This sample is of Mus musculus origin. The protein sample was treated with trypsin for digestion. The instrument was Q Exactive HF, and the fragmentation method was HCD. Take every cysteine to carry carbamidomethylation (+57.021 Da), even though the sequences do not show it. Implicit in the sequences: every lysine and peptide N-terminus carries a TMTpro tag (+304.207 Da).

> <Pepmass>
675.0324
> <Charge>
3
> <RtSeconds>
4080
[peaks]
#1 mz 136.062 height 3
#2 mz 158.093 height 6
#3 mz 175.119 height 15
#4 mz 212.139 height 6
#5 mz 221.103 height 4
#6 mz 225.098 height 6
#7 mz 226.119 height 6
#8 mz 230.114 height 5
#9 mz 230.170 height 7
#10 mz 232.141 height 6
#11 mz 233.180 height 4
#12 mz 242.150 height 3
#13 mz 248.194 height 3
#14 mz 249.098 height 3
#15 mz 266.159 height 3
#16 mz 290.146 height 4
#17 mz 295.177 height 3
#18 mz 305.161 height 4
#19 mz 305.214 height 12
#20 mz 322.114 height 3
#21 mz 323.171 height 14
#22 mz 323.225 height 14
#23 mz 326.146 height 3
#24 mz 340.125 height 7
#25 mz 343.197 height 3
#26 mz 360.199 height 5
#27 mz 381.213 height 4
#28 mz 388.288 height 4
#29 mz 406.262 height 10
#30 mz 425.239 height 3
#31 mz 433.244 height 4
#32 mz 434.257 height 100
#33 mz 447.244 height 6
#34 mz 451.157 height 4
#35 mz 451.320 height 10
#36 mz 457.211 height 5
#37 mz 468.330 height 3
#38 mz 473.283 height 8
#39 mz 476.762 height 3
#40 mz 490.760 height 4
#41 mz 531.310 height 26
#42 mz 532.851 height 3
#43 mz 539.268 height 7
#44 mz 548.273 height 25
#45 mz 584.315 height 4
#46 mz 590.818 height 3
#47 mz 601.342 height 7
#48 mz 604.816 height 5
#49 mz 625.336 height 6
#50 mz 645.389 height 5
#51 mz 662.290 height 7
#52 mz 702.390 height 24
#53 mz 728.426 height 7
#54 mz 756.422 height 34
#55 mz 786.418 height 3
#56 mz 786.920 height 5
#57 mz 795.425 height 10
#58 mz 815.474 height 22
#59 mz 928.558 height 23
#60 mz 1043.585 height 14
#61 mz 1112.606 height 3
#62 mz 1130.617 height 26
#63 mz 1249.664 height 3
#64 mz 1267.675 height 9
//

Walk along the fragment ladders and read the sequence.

Given a precursor m/z of 675.0324 and a charge of 3+, the neutral mass equals 2022.075 Da.

Here is the y series, read from the C-terminus and starting from water plus a proton (19.018):
y1 175.119: +156.101 = R
y2 232.141: +57.022 = G
y3 360.199: +128.058 = Q
y4 473.283: +113.084 = L/I
y5 601.342: +128.059 = Q
y6 702.390: +101.048 = T
y7 815.474: +113.084 = L/I
y8 928.558: +113.084 = L/I
y9 1043.585: +115.027 = D
y10 1130.617: +87.032 = S
y11 1267.675: +137.058 = H
From the last y ion up to MH+: 755.41 = a gap of unknown composition

From a start of one proton (1.007), the b ions read from the N-terminal end:
b1 434.257: +433.250 = E with the terminal +304.21
b2 531.310: +97.053 = P
b4 756.422: +225.112 = possibly P + Q

Combined: EP[gap 225.112]HSDLLTQLQGR. These steps give only the mass of each gap. L is written for L/I.

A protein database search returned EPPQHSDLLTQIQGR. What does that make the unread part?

225.112 Da is PQ, whose residues add up to 225.111.
The whole peptide comes to 2022.082 Da, against 2022.075 measured.

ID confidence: confident, 99%
Identified fragments: [(434.257, "b(1)"), (756.422, "b(4)"), (1130.617, "y(10)"), (531.310, "b(2)"), (548.273, "b(7)++"), (702.390, "y(6)"), (928.558, "y(8)"), (815.474, "y(7)"), (175.119, "y(1)"), (323.171, "int(PPQ)"), (1043.585, "y(9)"), (305.214, "tag ion"), (406.262, "a(1)"), (795.425, "y(14)++"), (1267.675, "y(11)"), (473.283, "y(4)"), (539.268, "b(7)-H2O++"), (662.290, "int(PPQHSD)"), (728.426, "a(4)"), (601.342, "y(5)"), (340.125, "int(HSD)"), (225.098, "int(HS)"), (158.093, "y(1)-NH3"), (226.119, "int(PQ)"), (447.244, "b(5)++"), (625.336, "y(11)-H2O++"), (232.141, "y(2)"), (360.199, "y(3)"), (604.816, "b(8)++"), (230.114, "int(TQ)"), (786.920, "y(14)-H2O++ isotope"), (584.315, "y(5)-NH3"), (490.760, "b(6)++"), (343.197, "int(LTQ)"), (1249.664, "y(11)-H2O"), (1112.606, "y(10)-H2O"), (786.418, "y(14)-H2O++"), (242.150, "int(QI)"), (322.114, "int(HSD-H2O)")]